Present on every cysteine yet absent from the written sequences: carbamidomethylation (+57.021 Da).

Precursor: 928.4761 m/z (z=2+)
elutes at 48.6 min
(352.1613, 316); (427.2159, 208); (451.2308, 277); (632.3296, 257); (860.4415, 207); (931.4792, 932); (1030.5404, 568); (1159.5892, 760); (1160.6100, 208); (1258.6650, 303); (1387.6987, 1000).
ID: GNPTVEVEVALDDGTLAR, probability 90%
Monoisotopic mass: 1854.9323 Da | Mass error: +2.9 ppm | Explained intensity: 96% | From protein: Enolase (eno, A0A9R0UDF2) | Location: 17-34 | Taxon: Amycolatopsis mediterranei | Precursor neutral mass: 1854.938 Da | Order not shown by the fragments: G1-V5, L11-D12, D13-R18
Marked peaks:
m/z 352.1613: b4-H2O+
m/z 427.2159: int. PTVE
m/z 451.2308: b5-H2O+
m/z 632.3296: y6+
m/z 860.4415: y8+
m/z 931.4792: y9+
m/z 1030.5404: y10+
m/z 1159.5892: y11+
m/z 1258.6650: y12+
m/z 1387.6987: y13+

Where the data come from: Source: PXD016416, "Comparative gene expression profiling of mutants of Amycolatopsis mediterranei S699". This one is from Amycolatopsis mediterranei S699. Conditions of this sample: material: cells. Digest: trypsin. Measurements were performed with Q Exactive as the instrument.